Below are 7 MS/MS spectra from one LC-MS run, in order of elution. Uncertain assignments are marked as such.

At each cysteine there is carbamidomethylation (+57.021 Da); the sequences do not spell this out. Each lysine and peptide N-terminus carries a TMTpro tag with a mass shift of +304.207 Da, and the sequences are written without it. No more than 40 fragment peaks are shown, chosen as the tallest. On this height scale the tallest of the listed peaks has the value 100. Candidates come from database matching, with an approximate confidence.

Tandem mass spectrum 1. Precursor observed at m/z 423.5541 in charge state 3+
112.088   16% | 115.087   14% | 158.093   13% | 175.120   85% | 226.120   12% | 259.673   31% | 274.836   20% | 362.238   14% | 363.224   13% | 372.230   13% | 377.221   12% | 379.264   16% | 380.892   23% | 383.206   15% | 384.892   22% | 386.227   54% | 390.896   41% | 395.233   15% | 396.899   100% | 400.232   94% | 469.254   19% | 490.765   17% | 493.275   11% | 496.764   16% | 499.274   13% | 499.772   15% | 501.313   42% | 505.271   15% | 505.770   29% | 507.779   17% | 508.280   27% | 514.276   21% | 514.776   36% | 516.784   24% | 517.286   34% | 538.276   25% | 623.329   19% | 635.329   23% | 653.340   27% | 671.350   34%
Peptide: GRPSS(+79.97)PQR
Match probability: 0.95
Other possibilities: none in contention
Elemental formula: C43[13C]7H87N16[15N]2O18P; Matched intensity: 41%; Order not fixed by the main ion series: P3-S5, P6-Q7
Peak annotations: 175.120 [y1], 400.232 [y3], 362.238 [b1], 259.673 [b2^2], 158.093 [y1-NH3], 383.206 [y3-NH3], 469.254 [y4-H3PO4], 653.340 [y6-H3PO4], 501.313 [b2-NH3], 386.227 [b5-H3PO4^2], 390.896 [precursor-H3PO4^3], 112.088 [Imm-R-NH3]

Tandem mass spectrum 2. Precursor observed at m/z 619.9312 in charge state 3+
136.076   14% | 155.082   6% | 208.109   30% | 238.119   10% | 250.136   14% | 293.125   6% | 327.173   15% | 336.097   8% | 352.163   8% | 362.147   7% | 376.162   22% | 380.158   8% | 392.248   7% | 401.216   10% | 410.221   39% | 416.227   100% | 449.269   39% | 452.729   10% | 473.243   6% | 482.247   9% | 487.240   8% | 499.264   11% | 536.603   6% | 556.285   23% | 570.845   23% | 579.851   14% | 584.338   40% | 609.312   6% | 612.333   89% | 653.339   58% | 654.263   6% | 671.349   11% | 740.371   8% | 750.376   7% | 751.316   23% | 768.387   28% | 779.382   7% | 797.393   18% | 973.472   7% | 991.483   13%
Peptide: SGYSS(+79.97)PGSPGT(+79.97)PGSR
Match probability: 0.80
Other possibilities: SGYS(+79.97)SPGSPGT(+79.97)PGSR (0.15)
Peak annotations for the leading candidate: 416.227 [y4], 654.263 [y6], 751.316 [y7], 376.162 [y7^2], 392.248 [b1], 449.269 [b2], 612.333 [b3], 499.264 [y5-H3PO4], 250.136 [y5-H3PO4^2], 556.285 [y6-H3PO4], 653.339 [y7-H3PO4], 327.173 [y7-H3PO4^2], 740.371 [y8-H3PO4], 797.393 [y9-H3PO4], 768.387 [b5-H3PO4], 584.338 [a3], 155.082 [internal-PG], 336.097 [internal-PGT(+79.97)], 136.076 [Imm-Y]

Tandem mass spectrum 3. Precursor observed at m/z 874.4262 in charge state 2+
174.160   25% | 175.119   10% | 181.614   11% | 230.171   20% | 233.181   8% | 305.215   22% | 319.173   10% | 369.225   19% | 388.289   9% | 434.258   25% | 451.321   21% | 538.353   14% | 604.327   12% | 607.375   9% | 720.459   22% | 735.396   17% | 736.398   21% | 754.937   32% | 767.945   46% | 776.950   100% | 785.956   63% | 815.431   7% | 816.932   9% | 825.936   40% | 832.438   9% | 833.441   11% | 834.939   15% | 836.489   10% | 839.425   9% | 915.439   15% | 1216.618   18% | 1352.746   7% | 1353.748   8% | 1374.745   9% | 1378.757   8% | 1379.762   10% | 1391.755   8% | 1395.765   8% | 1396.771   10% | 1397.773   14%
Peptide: ETS(+79.97)LDIS(+79.97)SK
Match probability: 0.65
Other possibilities: ET(+79.97)SLDIS(+79.97)SK (0.30)
Peak annotations for the leading candidate: 451.321 [y1], 538.353 [y2], 434.258 [b1], 607.375 [y3-H3PO4], 720.459 [y4-H3PO4], 915.439 [y5-H2O], 1216.618 [y8-H3PO4], 604.327 [b3-H3PO4], 832.438 [b5-H3PO4], 305.215 [cleaved tag]

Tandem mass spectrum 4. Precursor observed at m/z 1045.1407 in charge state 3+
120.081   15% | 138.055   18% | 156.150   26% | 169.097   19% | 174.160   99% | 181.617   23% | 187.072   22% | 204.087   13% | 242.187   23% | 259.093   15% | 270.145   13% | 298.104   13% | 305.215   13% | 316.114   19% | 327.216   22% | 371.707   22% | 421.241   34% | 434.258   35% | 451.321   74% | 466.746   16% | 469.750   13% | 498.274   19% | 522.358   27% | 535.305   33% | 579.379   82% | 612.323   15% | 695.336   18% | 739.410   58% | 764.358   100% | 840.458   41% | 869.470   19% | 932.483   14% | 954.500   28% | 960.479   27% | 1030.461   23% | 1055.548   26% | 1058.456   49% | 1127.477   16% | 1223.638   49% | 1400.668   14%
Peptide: ETCS(+79.97)PVSEGEEFSSPATNTCGAK
Match probability: 0.99
Other possibilities: none in contention
Elemental formula: C114[13C]14H204N29[15N]4O51PS2; Matched intensity: 69%; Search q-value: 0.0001; Order not fixed by the main ion series: S4-V6, S7-S14, P15-A16
Peak annotations: 451.321 [y1], 522.358 [y2], 579.379 [y3], 739.410 [y4], 840.458 [y5], 954.500 [y6], 1055.548 [y7], 1223.638 [y9], 612.323 [y9^2], 434.258 [b1], 535.305 [b2], 695.336 [b3], 1058.456 [b6], 764.358 [b4-H3PO4], 960.479 [b6-H3PO4], 1127.477 [b7-H2O], 1030.461 [a6], 169.097 [internal-PA], 187.072 [internal-EG], 259.093 [internal-EE], 270.145 [internal-PAT], 298.104 [internal-EGE-H2O], 316.114 [internal-EGE], 120.081 [Imm-F], 305.215 [cleaved tag]

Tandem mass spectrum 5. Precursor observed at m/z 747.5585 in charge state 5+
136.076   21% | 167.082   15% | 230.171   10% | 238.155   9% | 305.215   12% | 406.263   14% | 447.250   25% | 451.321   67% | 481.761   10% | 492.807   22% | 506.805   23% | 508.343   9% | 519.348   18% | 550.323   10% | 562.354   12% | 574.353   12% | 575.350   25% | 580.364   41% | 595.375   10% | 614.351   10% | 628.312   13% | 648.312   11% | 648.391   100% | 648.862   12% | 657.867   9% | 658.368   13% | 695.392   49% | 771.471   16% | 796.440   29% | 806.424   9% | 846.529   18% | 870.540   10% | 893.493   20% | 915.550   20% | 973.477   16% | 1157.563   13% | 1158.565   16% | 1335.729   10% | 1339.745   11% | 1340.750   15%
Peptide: TLEVVS(+79.97)PSQSVTGSAGHTPYYQS(+79.97)PTDEK
Match probability: 0.75
Other possibilities: TLEVVS(+79.97)PSQSVTGSAGHT(+79.97)PYYQSPTDEK (0.05); anything else (0.20)
Peak annotations for the leading candidate: 451.321 [y1], 580.364 [y2], 695.392 [y3], 796.440 [y4], 893.493 [y5], 447.250 [y5^2], 406.263 [b1], 519.348 [b2], 648.391 [b3], 846.529 [b5], 562.354 [y2-H2O], 481.761 [y6-H3PO4^2], 915.550 [b6-H3PO4], 136.076 [Imm-Y], 305.215 [cleaved tag]

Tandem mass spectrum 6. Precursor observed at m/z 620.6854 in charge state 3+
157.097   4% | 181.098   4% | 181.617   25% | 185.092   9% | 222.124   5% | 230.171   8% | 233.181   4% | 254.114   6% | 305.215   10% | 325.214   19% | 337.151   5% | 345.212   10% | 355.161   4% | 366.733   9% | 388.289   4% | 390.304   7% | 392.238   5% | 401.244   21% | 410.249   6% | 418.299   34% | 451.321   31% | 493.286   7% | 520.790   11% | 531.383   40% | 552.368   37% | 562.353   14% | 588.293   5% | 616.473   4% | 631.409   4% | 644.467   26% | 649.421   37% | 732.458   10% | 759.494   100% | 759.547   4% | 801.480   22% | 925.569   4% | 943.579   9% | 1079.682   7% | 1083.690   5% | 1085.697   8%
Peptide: LLLDPSST(+79.97)PTK
Match probability: 0.95
Other possibilities: none in contention
Elemental formula: C68[13C]14H141N14[15N]4O27P; Matched intensity: 68%; Order not fixed by the main ion series: P5-S6, S7-T8
Peak annotations: 451.321 [y1], 552.368 [y2], 649.421 [y3], 325.214 [y3^2], 418.299 [b1], 531.383 [b2], 644.467 [b3], 759.494 [b4], 943.579 [b6], 631.409 [y3-H2O], 732.458 [y4-H3PO4], 366.733 [y4-H3PO4^2], 410.249 [y5-H3PO4^2], 925.569 [b6-H2O], 390.304 [a1], 616.473 [a3], 157.097 [internal-PS-CO], 185.092 [internal-PS], 305.215 [cleaved tag]

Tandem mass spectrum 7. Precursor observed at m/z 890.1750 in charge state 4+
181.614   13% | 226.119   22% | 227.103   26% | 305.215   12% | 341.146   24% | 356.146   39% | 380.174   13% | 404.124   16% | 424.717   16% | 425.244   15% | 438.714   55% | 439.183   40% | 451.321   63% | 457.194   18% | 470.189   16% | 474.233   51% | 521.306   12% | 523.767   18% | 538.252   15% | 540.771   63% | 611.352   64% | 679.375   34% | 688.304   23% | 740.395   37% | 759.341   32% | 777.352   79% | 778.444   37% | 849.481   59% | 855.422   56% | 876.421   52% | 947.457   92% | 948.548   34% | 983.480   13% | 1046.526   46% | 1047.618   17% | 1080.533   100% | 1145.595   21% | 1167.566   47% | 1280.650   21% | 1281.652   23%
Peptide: S(+79.97)FSAVAVVSSCENPEETVLSPQDECK
Match probability: 0.95
Other possibilities: none in contention
Elemental formula: C135[13C]14H240N33[15N]4O56PS2; Matched intensity: 84%; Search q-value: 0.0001; Order not fixed by the main ion series: S1-A4, S9-V18
Peak annotations: 451.321 [y1], 611.352 [y2], 740.395 [y3], 855.422 [y4], 983.480 [y5], 1080.533 [y6], 540.771 [y6^2], 1167.566 [y7], 1280.650 [y8], 777.352 [b4], 876.421 [b5], 947.457 [b6], 1046.526 [b7], 1145.595 [b8], 521.306 [b2-H3PO4], 688.304 [b3-H2O], 679.375 [b4-H3PO4], 759.341 [b4-H2O], 778.444 [b5-H3PO4], 849.481 [b6-H3PO4], 948.548 [b7-H3PO4], 1047.618 [b8-H3PO4], 226.119 [internal-PQ], 227.103 [internal-PE], 341.146 [internal-ENP], 356.146 [internal-PEE], 404.124 [internal-CEN], 457.194 [internal-PEET], 470.189 [internal-ENPE], 305.215 [cleaved tag], 1281.652 [y8 M+1]

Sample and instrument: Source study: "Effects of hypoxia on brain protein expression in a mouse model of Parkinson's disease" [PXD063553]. The sample was obtained from Mus musculus. Substantia nigra lysed in urea/SDS EPPS buffer, reduced, alkylated, SP3 cleanup, Lys-C/trypsin digestion, TMTpro labelling and pooling; Fe-NTA phosphopeptide enrichment, flow-through for total proteome with basic reversed-phase fractionation; Orbitrap Fusion Lumos/Eclipse LC-MS/MS. Experimental condition: strain: C57BL/6J; material: substantia nigra; extract: phosphopeptide enrichment (Fe-NTA); method: TMTpro multiplex, Orbitrap LC-MS/MS; mixed conditions: alpha-synuclein monomer or preformed fibril injection, normoxia (21% oxygen) or hypoxia (11% oxygen). Enzymatic digestion was performed using trypsin. The technique used to fragment the peptides was HCD.